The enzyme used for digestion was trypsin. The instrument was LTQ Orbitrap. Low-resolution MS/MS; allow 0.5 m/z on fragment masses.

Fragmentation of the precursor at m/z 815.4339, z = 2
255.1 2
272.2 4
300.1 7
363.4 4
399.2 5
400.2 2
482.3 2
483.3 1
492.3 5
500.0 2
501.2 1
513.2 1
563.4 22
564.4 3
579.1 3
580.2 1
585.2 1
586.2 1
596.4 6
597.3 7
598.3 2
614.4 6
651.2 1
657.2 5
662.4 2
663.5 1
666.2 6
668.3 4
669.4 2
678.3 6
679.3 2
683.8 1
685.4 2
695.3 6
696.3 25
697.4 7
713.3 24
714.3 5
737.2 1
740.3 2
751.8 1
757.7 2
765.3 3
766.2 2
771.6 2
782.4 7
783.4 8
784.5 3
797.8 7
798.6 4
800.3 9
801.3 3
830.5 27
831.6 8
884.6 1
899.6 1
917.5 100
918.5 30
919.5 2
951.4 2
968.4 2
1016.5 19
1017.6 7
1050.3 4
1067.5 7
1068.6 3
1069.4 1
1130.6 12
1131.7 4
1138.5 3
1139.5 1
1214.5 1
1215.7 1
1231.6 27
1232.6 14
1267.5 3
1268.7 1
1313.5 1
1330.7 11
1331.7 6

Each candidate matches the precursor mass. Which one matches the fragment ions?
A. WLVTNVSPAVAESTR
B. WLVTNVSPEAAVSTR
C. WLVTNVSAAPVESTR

(A)
Ion matches (b and y): 21 for A, 15 for B and 17 for C.

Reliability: 99%
Interpreted peaks:
917.5 y9
918.5 y9 isotope
830.5 y8
1231.6 y12
696.3 b6-NH3
713.3 b6
563.4 y5
1016.5 y10
1232.6 y12 isotope
1130.6 y11
1330.7 y13
800.3 b7
783.4 b7-NH3
831.6 y8 isotope
300.1 b2
597.3 b5-NH3
1017.6 y10 isotope
1067.5 b10
697.4 b6-NH3 isotope
782.4 b7-H2O
695.3 b6-H2O
1331.7 y13 isotope
614.4 b5
596.4 b5-H2O
714.3 b6 isotope
399.2 b3
492.3 y4
272.2 a2
1131.7 y11 isotope
1068.6 b10 isotope
1267.5 b12
1138.5 b11
784.5 b7-NH3 isotope
564.4 y5 isotope
801.3 b7 isotope
662.4 y6
685.4 a6
968.4 b9
598.3 b5-NH3 isotope
400.2 b3 isotope
1139.5 b11 isotope
1268.7 b12 isotope
663.5 y6 isotope